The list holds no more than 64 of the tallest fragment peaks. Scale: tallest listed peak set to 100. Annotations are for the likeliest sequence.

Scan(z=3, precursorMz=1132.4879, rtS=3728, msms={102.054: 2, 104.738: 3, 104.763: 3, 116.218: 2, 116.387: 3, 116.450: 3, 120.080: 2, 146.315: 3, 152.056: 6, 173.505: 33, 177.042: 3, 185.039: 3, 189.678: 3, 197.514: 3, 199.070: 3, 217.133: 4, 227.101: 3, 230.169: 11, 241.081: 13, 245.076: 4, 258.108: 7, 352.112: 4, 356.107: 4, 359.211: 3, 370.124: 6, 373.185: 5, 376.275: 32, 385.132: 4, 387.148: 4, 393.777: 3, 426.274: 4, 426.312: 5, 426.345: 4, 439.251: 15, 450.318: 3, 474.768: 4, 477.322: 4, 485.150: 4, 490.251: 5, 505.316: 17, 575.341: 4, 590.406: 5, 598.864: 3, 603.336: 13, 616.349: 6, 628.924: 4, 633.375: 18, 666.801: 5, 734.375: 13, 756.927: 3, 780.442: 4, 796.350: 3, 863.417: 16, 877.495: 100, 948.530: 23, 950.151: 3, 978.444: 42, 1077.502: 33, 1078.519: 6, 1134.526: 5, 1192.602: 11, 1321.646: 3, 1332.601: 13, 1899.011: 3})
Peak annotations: {"376.28": "y1", "505.32": "y2", "633.38": "y3", "780.44": "y4", "877.50": "y5", "439.25": "y5++", "948.53": "y6", "474.77": "y6++", "1192.60": "y8", "1321.65": "y9", "359.21": "b1", "490.25": "b2", "603.34": "b3", "734.38": "b4", "863.42": "b5", "978.44": "b6", "1077.50": "b7", "1134.53": "b8", "616.35": "y3-NH3", "1332.60": "b10-H3PO4", "575.34": "a3", "245.08": "int. ED", "258.11": "int. EQ", "373.19": "int. PFQ", "387.15": "int. EEQ", "102.05": "imm(E)", "120.08": "imm(F)", "230.17": "intact tag"}
Peptide call: [+229.1629]-EMLMEDVGS[+79.9663]EEEQEEEDEAPFQEK[+229.1629]
Confidence in the match: near certain
Competing matches: none
Modifications: a TMT 6/10/11-plex tag on the N-terminus, phosphorylation on S9 and a TMT 6/10/11-plex tag on K24 | Molecular formula: C133[13C]8H218N29[15N]2O59PS2 | Calculated monoisotopic mass: 3394.4399 Da | Mass error: +0.6 ppm | Explained intensity: 71% | Bond coverage: 16 of 23 | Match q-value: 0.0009 | Protein's organism: Homo sapiens | Observed mass: 3394.442 Da | Stretches of unproven order: S9-E15, D17-E18

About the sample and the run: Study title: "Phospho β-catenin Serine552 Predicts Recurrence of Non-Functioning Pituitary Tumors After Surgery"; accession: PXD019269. The sample originates from Homo sapiens. Phosphoproteomic comparison of non-functioning pituitary neuroendocrine tumours grouped as non-invasive/non-recurrent, invasive and recurrent, aiming to find phosphorylation markers of recurrence after surgery. Tumour lysates were pooled per subgroup, TMT 4-plex labelled, combined, fractionated into 12 fractions and each fraction run in duplicate. Experimental condition: material: pituitary tumour tissue; clinical group: non-functioning pituitary tumour; extract: TiO2 phosphopeptide enrichment; tmt channels: non-invasive/non-recurrent (126), invasive (127, 129), recurrent (130); fraction: bRPLC fraction 3. Protease: trypsin. The instrument in this experiment was LTQ Orbitrap; ions were fragmented by HCD.